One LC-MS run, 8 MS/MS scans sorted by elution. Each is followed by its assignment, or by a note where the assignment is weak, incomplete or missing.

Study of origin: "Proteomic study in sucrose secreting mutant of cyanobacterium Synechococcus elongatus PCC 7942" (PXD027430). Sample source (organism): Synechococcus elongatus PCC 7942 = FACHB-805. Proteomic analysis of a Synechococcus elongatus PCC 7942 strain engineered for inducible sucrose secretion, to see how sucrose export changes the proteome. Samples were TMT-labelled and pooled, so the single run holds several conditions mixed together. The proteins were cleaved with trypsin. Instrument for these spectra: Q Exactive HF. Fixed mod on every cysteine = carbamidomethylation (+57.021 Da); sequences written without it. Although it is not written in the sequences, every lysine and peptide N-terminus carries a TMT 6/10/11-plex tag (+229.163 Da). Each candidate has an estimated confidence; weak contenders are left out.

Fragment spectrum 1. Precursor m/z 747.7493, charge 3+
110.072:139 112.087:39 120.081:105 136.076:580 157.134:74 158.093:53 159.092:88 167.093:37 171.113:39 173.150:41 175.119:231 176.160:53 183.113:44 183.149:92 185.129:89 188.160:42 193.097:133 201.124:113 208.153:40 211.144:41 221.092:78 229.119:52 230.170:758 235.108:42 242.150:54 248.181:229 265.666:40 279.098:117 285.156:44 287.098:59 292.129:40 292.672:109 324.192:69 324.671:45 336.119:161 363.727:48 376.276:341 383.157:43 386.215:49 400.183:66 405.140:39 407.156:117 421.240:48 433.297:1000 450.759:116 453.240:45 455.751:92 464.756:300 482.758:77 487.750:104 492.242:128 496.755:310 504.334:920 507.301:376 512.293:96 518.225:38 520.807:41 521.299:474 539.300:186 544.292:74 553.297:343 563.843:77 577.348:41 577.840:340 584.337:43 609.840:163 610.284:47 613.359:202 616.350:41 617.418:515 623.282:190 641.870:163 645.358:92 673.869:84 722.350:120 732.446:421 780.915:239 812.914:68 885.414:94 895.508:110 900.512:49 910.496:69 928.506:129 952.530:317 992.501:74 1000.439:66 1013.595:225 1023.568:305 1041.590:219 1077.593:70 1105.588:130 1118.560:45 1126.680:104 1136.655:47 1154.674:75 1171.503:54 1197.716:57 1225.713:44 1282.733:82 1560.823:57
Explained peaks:
112.087: Imm-R-NH3
136.076: Imm-Y
157.134: int(IA-CO)
171.113: int(AV)
183.113: int(SL-H2O)
185.129: int(IA)
193.097: int(GY-CO)
201.124: int(SL)
221.092: int(GY)
229.119: int(DL)
230.170: whole tag
242.150: int(IAG)
279.098: int(YD)
292.129: int(AGY)
324.671: b3²⁺
336.119: int(GYD)
376.276: y1
407.156: int(AGYD)
433.297: y2
453.240: b6²⁺
487.750: b7-H2O²⁺
496.755: b7²⁺
504.334: y3
544.292: b8-H2O²⁺
553.297: b8²⁺
584.337: b3-CH4SO
609.840: b9²⁺
617.418: y4
645.358: b10²⁺
673.869: b11²⁺
732.446: y5
812.914: b13²⁺
895.508: y6
928.506: b7-CH4SO
952.530: y7
992.501: b7
1023.568: y8
1041.590: b8-CH4SO
1077.593: a8
1105.588: b8
1136.655: y9
1154.674: b9-CH4SO
1225.713: b10-CH4SO
1282.733: b11-CH4SO
1560.823: b13-CH4SO
Putative IDs:
* M(+15.99)RDAVSSLIAGYDLAGK, 99%
Molecular formula: C92[13C]8H167N23[15N]2O30S
Explained intensity: 59%
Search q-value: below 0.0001

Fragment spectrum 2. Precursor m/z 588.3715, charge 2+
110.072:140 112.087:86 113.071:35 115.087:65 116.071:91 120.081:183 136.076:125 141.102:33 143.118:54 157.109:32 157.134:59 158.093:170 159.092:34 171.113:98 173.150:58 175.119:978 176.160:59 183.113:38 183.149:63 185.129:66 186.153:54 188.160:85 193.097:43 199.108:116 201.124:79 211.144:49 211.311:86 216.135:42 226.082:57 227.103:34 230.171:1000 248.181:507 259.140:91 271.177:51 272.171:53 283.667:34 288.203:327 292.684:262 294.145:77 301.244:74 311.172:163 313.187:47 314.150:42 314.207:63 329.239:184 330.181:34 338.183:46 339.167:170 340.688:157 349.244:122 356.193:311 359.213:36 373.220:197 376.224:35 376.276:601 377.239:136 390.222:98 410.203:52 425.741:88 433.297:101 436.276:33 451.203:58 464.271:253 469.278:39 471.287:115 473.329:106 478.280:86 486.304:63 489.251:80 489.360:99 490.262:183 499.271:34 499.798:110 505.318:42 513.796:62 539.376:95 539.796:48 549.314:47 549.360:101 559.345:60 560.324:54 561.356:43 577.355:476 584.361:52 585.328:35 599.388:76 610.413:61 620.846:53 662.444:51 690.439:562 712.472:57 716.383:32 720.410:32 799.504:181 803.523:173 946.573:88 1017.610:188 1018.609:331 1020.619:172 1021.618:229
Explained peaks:
112.087: Imm-R-NH3
120.081: Imm-F
157.109: y1-H2O
158.093: y1-NH3
175.119: y1
230.171: whole tag
259.140: y2-NH3
314.207: int(SII)
349.244: a1
356.193: y3-NH3
373.220: y3
377.239: b1
436.276: a2
464.271: b2
469.278: y4-NH3
486.304: y4
549.360: a3
559.345: b3-H2O
577.355: b3
599.388: y5
662.444: a4
690.439: b4
712.472: y6
799.504: y7
803.523: b5
Putative IDs:
* FSIIIPTR, 99%
Molecular formula: C53[13C]4H95N12[15N]O13
Explained intensity: 42%
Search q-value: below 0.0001

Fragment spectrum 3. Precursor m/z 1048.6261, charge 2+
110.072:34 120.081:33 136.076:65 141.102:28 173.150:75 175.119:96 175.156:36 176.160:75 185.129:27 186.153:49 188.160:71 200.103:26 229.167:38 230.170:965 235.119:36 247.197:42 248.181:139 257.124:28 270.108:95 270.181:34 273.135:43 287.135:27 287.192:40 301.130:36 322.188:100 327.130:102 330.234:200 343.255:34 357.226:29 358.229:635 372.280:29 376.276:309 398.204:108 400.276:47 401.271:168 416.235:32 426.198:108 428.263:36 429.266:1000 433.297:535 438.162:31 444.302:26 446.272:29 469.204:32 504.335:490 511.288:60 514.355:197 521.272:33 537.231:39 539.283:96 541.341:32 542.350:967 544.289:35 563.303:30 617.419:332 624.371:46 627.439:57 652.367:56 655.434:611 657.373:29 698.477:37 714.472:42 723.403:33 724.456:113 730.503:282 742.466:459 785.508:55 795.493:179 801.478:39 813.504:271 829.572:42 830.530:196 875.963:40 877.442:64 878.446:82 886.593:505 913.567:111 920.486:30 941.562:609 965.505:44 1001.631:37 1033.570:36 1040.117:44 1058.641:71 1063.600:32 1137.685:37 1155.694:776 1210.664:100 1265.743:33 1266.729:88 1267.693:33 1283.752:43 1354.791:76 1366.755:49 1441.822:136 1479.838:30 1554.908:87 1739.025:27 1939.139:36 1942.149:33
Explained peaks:
185.129: int(AI)
200.103: int(AQ)
230.170: whole tag
270.108: int(PGD)
270.181: int(GVL)
287.135: int(SAQ)
327.130: int(PGDG)
330.234: a1
358.229: b1
376.276: y1
401.271: a2
426.198: int(PGDGV)
429.266: b2
433.297: y2
504.335: y3
514.355: a3
539.283: int(PGDGVL)
542.350: b3
617.419: y4
627.439: a4
655.434: b4
714.472: a5
724.456: b5-H2O
730.503: y5
742.466: b5
785.508: a6
795.493: b6-H2O
813.504: b6
829.572: y6
886.593: y7
913.567: a7
941.562: b7
1040.117: precursor-NH3²⁺
1058.641: y9
1137.685: y10-H2O
1155.694: y10
1210.664: b10
1265.743: y11-H2O
1266.729: y11-NH3
1267.693: b11
1283.752: y11
1354.791: y12
1366.755: b12
1441.822: y13
1479.838: b13
1554.908: y14
1739.025: y16
Putative IDs:
* QAILSAQPGDGVLLAGK, 99%
Molecular formula: C88[13C]8H164N22[15N]2O27
Explained intensity: 81%
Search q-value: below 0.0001

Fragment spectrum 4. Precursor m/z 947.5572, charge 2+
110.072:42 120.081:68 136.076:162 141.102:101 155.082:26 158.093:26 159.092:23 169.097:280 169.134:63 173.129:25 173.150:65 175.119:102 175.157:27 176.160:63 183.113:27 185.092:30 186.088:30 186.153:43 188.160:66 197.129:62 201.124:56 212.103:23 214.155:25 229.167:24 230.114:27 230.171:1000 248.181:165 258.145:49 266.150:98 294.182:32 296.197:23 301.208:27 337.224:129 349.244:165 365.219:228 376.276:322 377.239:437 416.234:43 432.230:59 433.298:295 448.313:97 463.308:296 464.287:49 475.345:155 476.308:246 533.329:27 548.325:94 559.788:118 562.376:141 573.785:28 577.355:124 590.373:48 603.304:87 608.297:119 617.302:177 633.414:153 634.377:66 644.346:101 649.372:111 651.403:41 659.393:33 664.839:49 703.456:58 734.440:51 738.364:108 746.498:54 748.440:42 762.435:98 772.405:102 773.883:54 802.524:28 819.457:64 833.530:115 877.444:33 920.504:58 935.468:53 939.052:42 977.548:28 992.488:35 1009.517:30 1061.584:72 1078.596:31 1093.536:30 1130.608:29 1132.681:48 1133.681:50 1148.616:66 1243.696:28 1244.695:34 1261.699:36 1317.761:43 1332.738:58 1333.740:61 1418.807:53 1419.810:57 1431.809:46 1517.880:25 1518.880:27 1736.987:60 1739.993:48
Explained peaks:
120.081: Imm-F
230.171: whole tag
258.145: int(VTG)
349.244: a1
376.276: y1
377.239: b1
448.313: a2
463.308: y2
476.308: b2
562.376: y3
577.355: b3
633.414: y4
634.377: b4
734.440: a5
746.498: y5
762.435: b5
819.457: b6
833.530: y6
939.052: precursor-NH3²⁺
1061.584: b8
1130.608: b9-H2O
1132.681: y9
1133.681: y9+i
1148.616: b9
1243.696: b10-H2O
1244.695: b10-H2O+i
1261.699: b10
1317.761: y11
1332.738: b11
1333.740: b11+i
1418.807: y12
1419.810: y12+i
1431.809: b12
1517.880: y13
1518.880: y13+i
Putative IDs:
* FVTGQGEISLAVSK, 99%
Molecular formula: C80[13C]8H146N18[15N]2O25
Explained intensity: 49%
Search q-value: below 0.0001

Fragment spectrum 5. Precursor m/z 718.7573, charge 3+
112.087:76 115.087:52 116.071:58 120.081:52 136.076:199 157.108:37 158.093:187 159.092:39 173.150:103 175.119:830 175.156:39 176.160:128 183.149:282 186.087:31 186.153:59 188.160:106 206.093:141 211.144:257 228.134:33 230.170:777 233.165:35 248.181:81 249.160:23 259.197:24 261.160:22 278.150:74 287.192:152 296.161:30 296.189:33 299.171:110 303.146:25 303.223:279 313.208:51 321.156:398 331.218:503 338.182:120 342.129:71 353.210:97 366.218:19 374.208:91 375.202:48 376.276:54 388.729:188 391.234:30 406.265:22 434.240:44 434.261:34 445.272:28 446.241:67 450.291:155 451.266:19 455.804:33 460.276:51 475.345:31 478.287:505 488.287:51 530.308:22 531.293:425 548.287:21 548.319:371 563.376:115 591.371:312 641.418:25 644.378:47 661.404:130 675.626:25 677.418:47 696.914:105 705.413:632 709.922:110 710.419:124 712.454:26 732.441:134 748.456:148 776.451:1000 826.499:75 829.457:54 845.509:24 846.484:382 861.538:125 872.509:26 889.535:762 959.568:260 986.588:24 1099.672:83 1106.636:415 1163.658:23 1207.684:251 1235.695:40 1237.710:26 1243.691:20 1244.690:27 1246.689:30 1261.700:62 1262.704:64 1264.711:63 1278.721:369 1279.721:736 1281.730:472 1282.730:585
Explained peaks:
230.170: whole tag
376.276: y1
475.345: y2
641.418: b4
712.454: b5
826.499: b6
Putative IDs:
* LVAQANPEDVLQTAVK, 55%
Likely also present: TFINALPIYR (2+, m/z 718.93): y1 175.119, y2 338.182, y3 451.266, b2 478.287, y4 548.319, b3 591.371, y5 661.404, b4 705.413, y6 732.441, b5 776.451, y7 846.484, b6 889.535, y8 959.568, b7 986.588, b8 1099.672, y9 1106.636

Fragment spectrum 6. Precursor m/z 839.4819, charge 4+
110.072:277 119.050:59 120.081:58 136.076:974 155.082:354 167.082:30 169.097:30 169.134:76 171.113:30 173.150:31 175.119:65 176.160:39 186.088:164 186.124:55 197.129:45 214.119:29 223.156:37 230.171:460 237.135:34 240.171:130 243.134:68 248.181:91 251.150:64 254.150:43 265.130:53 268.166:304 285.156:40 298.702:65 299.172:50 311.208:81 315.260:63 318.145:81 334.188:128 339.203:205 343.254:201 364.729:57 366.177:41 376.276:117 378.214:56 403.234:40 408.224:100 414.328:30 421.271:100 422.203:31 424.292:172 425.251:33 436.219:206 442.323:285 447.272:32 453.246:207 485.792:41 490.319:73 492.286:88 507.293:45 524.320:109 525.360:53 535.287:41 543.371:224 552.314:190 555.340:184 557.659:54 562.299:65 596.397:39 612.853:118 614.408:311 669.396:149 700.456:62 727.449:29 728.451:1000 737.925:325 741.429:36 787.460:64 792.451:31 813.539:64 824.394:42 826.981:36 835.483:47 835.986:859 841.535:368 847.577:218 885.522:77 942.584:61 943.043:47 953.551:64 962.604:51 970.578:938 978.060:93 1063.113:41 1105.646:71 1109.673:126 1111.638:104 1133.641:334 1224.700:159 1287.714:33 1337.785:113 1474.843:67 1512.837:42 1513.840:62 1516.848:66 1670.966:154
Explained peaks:
110.072: Imm-H
120.081: Imm-F
136.076: Imm-Y
155.082: int(PG)
169.134: int(VP-CO)
171.113: int(GL)
186.088: int(AN)
186.124: int(NV-CO)
197.129: int(VP)
214.119: int(NV)
223.156: int(HL-CO)
230.171: whole tag
237.135: int(VH)
243.134: int(LE)
251.150: int(HL)
268.166: int(PGL)
285.156: int(ANV)
299.172: int(ANL)
315.260: a1
318.145: int(YPG)
334.188: int(PVH)
339.203: int(PGLA)
343.254: b1
366.177: int(HLD)
376.276: y1
414.328: a2
424.292: y3²⁺
442.323: b2
447.272: int(PVHL)
453.246: int(PGLAN)
490.319: y2
492.286: y8³⁺
525.360: b3-H2O
543.371: b3
552.314: int(PGLANV)
555.340: y5²⁺
557.659: y10³⁺
562.299: int(PVHLD)
596.397: b4-H2O
612.853: y6²⁺
614.408: b4
669.396: y7²⁺
700.456: a5
728.451: b5
737.925: y8²⁺
741.429: y16³⁺
787.460: y9²⁺
813.539: a6
826.981: y10-H2O²⁺
835.986: y10²⁺
841.535: b6
847.577: y3
885.522: y11²⁺
942.584: a7
953.551: b7-NH3
962.604: y4
970.578: b7
978.060: y13²⁺
1063.113: y15²⁺
1105.646: a8
1109.673: y5
1111.638: y16²⁺
1133.641: b8
1224.700: y6
1287.714: b10
1337.785: y7
1474.843: y8
1670.966: y10
Putative IDs:
* LVTANLEYPGLANVPVHLDFDKNK, 99%
Molecular formula: C146[13C]12H251N34[15N]3O42
Explained intensity: 86%
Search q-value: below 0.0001

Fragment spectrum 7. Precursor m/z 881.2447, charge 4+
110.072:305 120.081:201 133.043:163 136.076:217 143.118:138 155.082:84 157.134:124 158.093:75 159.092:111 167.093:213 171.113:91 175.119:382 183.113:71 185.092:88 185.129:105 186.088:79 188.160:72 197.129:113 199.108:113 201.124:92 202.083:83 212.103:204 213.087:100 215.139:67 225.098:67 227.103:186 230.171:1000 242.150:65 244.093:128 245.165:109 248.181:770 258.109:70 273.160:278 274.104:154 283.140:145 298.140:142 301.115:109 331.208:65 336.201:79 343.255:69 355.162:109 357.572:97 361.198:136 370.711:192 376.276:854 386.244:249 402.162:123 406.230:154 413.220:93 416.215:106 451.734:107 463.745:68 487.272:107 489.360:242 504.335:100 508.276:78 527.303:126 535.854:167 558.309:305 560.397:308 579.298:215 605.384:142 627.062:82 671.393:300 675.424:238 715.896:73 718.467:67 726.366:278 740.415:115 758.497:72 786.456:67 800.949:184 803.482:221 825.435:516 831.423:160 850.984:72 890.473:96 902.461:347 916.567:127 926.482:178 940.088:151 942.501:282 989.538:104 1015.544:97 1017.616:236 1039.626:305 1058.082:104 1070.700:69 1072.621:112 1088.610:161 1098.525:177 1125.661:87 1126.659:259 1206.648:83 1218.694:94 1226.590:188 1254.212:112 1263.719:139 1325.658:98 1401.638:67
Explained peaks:
133.043: Imm-C(cam)
230.171: whole tag
258.109: int(GEA)
301.115: int(DAN)
357.572: y7³⁺
376.276: y1
487.272: b3
535.854: y7²⁺
558.309: b4
560.397: y3
627.062: y15³⁺
671.393: b5
758.497: y5
831.423: b6
902.461: b7
940.088: y15²⁺
1015.544: b8
1070.700: y7
1125.661: y19²⁺
1218.694: y21²⁺
1254.212: y22²⁺
Putative IDs:
* AGEAICAIAADANADLLILGSPDRRPTIAK, 90%
Molecular formula: C147[13C]8H263N41[15N]2O47S
Explained intensity: 28%
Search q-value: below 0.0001

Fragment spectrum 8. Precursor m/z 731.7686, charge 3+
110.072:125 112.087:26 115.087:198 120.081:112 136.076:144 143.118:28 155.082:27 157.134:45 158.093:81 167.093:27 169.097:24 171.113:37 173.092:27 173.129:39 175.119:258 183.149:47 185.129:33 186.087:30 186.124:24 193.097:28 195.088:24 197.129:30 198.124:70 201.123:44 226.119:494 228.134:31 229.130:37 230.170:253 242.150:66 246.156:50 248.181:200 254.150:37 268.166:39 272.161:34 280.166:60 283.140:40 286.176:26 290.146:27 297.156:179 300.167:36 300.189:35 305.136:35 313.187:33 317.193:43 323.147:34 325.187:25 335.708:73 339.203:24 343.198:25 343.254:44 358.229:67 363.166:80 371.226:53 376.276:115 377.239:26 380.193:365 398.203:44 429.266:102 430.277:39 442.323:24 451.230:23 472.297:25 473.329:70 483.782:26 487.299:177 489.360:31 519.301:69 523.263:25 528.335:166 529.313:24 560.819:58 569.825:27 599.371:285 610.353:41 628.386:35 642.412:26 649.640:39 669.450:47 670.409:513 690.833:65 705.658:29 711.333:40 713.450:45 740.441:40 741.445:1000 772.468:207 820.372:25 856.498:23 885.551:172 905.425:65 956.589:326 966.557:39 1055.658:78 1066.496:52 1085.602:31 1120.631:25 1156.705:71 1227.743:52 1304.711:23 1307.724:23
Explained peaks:
112.087: Imm-R-NH3
143.118: int(AV-CO)
155.082: int(AT-H2O)
157.134: int(AL-CO)
158.093: y1-NH3
169.097: int(AP)
171.113: int(AV)
173.092: int(AT)
173.129: int(TV-CO)
175.119: y1
185.129: int(AL)
198.124: int(PQ-CO)
201.123: int(TV)
226.119: int(PQ)
229.130: y2-NH3
230.170: whole tag
242.150: int(AVA)
246.156: y2
254.150: int(ATV-H2O)
268.166: int(ALT-H2O)
272.161: int(ATV)
286.176: int(ALT)
297.156: int(APQ)
300.167: y3-NH3
313.187: int(AVAA)
317.193: y3
343.198: int(ATVA)
358.229: b1
398.203: int(PQAT)
429.266: b2
430.277: y4
487.299: y5
528.335: b3
599.371: b4
642.412: a5
670.409: b5
713.450: a6
741.445: b6
772.468: y8
885.551: y9
956.589: y10
966.557: b8
1055.658: y11
1120.631: b10-H2O
1156.705: y12
1227.743: y13
Putative IDs:
* QAVAAAPQATVALTALGLAAR, 99%
Molecular formula: C94[13C]4H170N27[15N]O28
Explained intensity: 65%
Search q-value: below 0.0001